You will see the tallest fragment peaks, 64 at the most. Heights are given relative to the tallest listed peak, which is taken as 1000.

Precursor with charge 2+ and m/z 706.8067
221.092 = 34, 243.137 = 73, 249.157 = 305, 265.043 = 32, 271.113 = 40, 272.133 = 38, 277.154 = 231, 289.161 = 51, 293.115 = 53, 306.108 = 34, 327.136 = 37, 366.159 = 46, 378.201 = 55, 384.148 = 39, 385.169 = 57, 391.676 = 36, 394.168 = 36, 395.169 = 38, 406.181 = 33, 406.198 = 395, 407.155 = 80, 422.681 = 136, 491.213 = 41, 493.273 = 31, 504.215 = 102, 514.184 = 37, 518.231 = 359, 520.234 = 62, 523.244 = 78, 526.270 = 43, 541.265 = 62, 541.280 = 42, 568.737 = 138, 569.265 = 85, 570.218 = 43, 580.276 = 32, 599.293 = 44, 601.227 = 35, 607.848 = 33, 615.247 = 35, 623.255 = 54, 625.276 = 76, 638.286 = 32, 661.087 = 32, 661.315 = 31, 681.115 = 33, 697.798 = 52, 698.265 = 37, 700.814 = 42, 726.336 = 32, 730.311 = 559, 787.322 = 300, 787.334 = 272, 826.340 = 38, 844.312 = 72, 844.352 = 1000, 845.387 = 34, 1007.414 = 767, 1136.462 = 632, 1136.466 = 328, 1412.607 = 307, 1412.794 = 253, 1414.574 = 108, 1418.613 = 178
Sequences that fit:
1) YIEYGGPDGGDGGR, 99%
Modified residues: none | Precursor mass error: -1.1 ppm | Source protein: GTPase Obg/CgtA (cgtA, B8GYI7) | Position in protein: 28-41 | Stretches of unproven order: P7-D8, G9-D11, G12-R14
Marked peaks:
289.161	y3
518.231	y6
730.311	y8
787.334	y9
394.168	y9²⁺
844.352	y10
422.681	y10²⁺
1007.414	y11
504.215	y11²⁺
1136.462	y12
568.737	y12²⁺
625.276	y13²⁺
277.154	b2
406.198	b3
569.265	b4
272.133	y3-NH3
615.247	y7-H2O
385.169	y9-H2O²⁺
826.340	y10-H2O
249.157	a2
378.201	a3
541.265	a4
697.798	precursor-H2O²⁺
1412.607	precursor
221.092	internal-YG
293.115	internal-EY
407.155	internal-EYGG

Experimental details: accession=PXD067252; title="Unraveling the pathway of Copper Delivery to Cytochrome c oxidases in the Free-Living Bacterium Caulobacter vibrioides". organism=Caulobacter vibrioides NA1000. Conditions of this sample: strain: NA1000; material: whole cells. Digested with trypsin. Acquired on timsTOF Pro.